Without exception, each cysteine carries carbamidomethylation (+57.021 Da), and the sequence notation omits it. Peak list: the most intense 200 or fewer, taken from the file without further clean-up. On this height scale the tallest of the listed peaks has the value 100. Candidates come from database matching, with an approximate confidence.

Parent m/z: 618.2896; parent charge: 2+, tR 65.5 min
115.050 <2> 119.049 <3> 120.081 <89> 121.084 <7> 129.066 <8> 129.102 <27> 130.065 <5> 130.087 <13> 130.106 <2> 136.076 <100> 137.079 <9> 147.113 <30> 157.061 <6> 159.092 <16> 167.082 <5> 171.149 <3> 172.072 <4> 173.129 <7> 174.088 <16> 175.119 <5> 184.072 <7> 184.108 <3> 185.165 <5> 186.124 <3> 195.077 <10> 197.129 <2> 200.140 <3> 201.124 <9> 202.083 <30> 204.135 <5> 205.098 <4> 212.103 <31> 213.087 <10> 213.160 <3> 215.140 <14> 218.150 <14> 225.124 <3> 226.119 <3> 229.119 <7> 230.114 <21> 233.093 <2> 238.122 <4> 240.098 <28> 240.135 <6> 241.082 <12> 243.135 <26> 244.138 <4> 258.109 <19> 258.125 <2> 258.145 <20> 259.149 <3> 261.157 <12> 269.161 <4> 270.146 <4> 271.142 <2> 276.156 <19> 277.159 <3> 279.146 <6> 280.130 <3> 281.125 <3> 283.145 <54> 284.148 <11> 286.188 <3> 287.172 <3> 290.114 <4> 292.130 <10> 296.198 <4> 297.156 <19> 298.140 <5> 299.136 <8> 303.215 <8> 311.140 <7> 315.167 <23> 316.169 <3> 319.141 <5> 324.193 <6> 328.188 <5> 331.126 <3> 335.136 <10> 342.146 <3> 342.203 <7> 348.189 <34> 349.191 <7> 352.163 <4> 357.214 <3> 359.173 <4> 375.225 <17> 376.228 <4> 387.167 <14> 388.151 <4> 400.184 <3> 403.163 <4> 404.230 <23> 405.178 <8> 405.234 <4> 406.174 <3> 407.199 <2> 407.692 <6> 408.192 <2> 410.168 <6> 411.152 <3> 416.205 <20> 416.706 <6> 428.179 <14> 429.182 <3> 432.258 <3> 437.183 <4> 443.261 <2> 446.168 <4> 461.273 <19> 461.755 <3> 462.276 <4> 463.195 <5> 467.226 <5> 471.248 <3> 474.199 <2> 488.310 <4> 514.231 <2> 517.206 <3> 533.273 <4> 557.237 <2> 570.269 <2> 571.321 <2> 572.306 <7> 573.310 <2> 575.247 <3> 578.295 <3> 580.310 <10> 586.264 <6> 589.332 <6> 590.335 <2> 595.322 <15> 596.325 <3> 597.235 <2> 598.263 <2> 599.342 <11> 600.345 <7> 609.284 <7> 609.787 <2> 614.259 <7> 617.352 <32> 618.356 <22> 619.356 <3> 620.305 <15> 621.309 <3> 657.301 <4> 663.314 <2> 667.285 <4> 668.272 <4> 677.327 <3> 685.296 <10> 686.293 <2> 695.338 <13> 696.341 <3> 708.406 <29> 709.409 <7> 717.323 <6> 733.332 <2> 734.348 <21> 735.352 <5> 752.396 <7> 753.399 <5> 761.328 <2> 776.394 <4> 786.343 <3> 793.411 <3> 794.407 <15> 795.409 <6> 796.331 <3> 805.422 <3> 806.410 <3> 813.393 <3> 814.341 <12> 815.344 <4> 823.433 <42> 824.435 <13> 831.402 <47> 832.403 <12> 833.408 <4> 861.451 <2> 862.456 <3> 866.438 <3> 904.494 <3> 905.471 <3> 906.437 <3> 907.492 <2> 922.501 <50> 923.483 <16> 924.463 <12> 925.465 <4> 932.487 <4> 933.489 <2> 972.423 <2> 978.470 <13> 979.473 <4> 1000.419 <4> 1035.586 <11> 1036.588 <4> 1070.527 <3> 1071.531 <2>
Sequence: QEFPNSEWAK 99%
Formula: C56H78N14O18; Theoretical neutral mass: 1234.5619 Da; Precursor mass error: +2.3 ppm; Explained intensity: 33%; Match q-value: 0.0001; Species: Fusobacterium nucleatum; Precursor neutral mass: 1234.565 Da
Interpreted peaks:
- F immonium, 120.081
- F immonium M+1, 121.084
- y1-H2O, 129.102
- y1-NH3, 130.087
- y1-H2O M+1, 130.106
- y1, 147.113
- W immonium, 159.092
- y2-H2O, 200.140
- y2-NH3, 201.124
- y2, 218.150
- a2, 230.114
- b2-H2O, 240.098
- b2-NH3, 241.082
- b2, 258.109
- internal PNS-H2O, 281.125
- internal PNS, 299.136
- internal NSE, 331.126
- internal FPN, 359.173
- b3-H2O, 387.167
- b3-NH3, 388.151
- internal SEW, 403.163
- y3, 404.230
- b3, 405.178
- y3 M+1, 405.234
- y7-H2O²⁺, 407.199
- y7-NH3²⁺, 407.692
- y7-NH3²⁺ M+1, 408.192
- y7²⁺, 416.205
- y7²⁺ M+1, 416.706
- internal PNSE, 428.179
- internal PNSE M+1, 429.182
- internal SEWA, 474.199
- internal NSEW, 517.206
- y4, 533.273
- b5-H2O, 598.263
- precursor-H2O²⁺, 609.284
- precursor-H2O²⁺ M+1, 609.787
- internal PNSEW, 614.259
- y5, 620.305
- y5 M+1, 621.309
- b6-H2O, 685.296
- y6-NH3, 717.323
- y6, 734.348
- y6 M+1, 735.352
- y7-H2O, 813.393
- b7-H2O, 814.341
- b7-H2O M+1, 815.344
- y7, 831.402
- y7 M+1, 832.403
- y7 M+2, 833.408
- y8, 978.470
- y8 M+1, 979.473
- b8-H2O, 1000.419
Another precursor seems to contribute: YFGNYQISGGK (2+), giving y2 204.135, y3 261.157, b2 311.140, y4 348.189, y5 461.273, y6 589.332, y7 752.396, y8 866.438, y10 1070.527

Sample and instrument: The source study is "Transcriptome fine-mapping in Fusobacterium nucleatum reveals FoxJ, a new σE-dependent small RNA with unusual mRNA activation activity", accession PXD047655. Organism of origin: Fusobacterium nucleatum subsp. nucleatum ATCC 23726. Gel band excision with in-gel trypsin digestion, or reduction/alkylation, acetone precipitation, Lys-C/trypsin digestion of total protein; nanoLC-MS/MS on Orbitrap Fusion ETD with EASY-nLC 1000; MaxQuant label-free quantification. The sample: strain: ATCC 23726; material: cells; genome: NZ_CP028109.1. Proteins were subjected to digestion with trypsin. Instrument and fragmentation method: Orbitrap Fusion, HCD.